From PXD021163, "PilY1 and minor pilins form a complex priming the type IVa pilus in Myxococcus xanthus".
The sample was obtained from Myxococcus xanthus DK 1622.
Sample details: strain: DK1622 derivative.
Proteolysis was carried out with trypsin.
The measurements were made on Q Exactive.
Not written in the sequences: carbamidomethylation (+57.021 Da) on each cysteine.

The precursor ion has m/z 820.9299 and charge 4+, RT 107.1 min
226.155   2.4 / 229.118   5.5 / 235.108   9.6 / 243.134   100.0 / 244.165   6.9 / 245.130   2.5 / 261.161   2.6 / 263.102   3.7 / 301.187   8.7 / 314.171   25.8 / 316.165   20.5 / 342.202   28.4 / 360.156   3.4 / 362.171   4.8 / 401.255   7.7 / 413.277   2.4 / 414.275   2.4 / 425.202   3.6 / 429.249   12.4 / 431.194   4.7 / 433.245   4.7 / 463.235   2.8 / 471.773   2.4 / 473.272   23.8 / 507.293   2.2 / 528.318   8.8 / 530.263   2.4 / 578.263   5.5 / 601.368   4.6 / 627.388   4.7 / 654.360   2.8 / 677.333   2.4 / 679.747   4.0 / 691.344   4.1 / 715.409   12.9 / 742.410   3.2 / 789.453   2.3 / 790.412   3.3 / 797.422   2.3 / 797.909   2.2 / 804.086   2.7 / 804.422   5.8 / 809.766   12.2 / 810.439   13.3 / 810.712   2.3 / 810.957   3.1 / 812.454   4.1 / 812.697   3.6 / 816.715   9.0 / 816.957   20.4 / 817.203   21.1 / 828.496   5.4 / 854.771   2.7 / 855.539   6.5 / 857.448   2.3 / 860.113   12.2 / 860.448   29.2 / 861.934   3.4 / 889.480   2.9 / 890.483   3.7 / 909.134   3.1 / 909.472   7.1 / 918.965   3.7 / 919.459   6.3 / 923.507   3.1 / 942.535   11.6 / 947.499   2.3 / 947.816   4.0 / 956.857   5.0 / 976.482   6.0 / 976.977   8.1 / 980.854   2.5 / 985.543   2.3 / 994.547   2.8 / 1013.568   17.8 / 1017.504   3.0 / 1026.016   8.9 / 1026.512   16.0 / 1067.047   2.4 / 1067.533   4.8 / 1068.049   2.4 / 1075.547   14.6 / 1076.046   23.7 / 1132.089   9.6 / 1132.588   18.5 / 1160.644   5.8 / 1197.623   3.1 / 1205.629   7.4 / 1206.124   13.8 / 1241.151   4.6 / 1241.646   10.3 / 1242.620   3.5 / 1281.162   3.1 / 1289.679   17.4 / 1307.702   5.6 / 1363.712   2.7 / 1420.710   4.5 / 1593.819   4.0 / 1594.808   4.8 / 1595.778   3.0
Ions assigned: 473.27 (y5), 601.37 (y6), 301.19 (y6++), 715.41 (y7), 828.50 (y8), 942.54 (y9), 471.77 (y9++), 1013.57 (y10), 507.29 (y10++), 1160.64 (y11), 1307.70 (y12), 654.36 (y12++), 1593.82 (y15), 918.97 (y17++), 976.48 (y18++), 1026.02 (y19++), 1075.55 (y20++), 1132.09 (y21++), 1205.63 (y22++), 804.09 (y22+++), 1241.15 (y23++), 1289.68 (y24++), 860.11 (y24+++), 909.13 (y25+++), 1420.71 (y26++), 243.13 (b2), 342.20 (b3), 1017.50 (y19-NH3++), 1067.05 (y20-NH3++), 1281.16 (y24-NH3++), 226.16 (internal KP), 229.12 (internal EV), 235.11 (internal DF-CO), 245.13 (internal FP), 261.16 (internal FI), 263.10 (internal DF), 314.17 (internal VVD), 316.17 (internal FPA), 360.16 (internal DFP), 362.17 (internal VDF), 429.25 (internal PAFI), 431.19 (internal DFPA), 463.24 (internal FPAF), 528.32 (internal PAFIV), 627.39 (internal PAFIVV), 804.42 (y22+++ iso1), 860.45 (y24+++ iso1), 909.47 (y25+++ iso1), 919.46 (y17++ iso1), 976.98 (y18++ iso1), 1026.51 (y19++ iso1), 1076.05 (y20++ iso1), 1132.59 (y21++ iso1), 1206.12 (y22++ iso1), 1241.65 (y23++ iso1)
Sequence: IEVVDFPAFIVVDDKGNDFFANINKPSAAK
Confidence: 99%
Mods: none | Mass error: +2.7 ppm | Share of listed intensity explained: 73% | Cleavages seen: 21 of 29 | Protein's organism: Myxococcus xanthus | Measured neutral mass: 3279.690 Da